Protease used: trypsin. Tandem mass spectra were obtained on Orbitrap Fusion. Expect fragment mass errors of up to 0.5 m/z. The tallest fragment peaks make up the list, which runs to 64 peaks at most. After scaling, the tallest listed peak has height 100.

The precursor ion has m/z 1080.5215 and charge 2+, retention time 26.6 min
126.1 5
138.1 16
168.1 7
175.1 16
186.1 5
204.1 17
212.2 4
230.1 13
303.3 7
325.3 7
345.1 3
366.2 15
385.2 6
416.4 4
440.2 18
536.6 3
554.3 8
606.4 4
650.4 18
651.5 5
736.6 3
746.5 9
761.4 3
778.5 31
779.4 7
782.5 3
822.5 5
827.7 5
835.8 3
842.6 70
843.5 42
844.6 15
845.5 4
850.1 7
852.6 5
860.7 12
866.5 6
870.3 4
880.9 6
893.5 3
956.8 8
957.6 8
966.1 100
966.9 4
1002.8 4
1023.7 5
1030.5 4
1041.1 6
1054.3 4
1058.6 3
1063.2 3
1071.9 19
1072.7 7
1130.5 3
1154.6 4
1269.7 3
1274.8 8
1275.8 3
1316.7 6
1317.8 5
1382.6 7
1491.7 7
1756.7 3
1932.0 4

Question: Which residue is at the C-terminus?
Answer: R (arginine).

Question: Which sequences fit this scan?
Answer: TQPNLDNCPFHDQPHLKR
Reliability: very high

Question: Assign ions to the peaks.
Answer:
y1 175.1
b2-18 212.2
b2 230.1
y2 303.3
y3 416.4
b5 554.3
y5 650.4
y12^2+ 746.5
y6-17 761.4
y6 778.5
y6 isotope 779.4
y14^2+ 860.7
y7 893.5
y16^2+ 966.1
y8 1030.5
b10 1130.5
y10 1274.8
y10 isotope 1275.8
b12 1382.6
y12 1491.7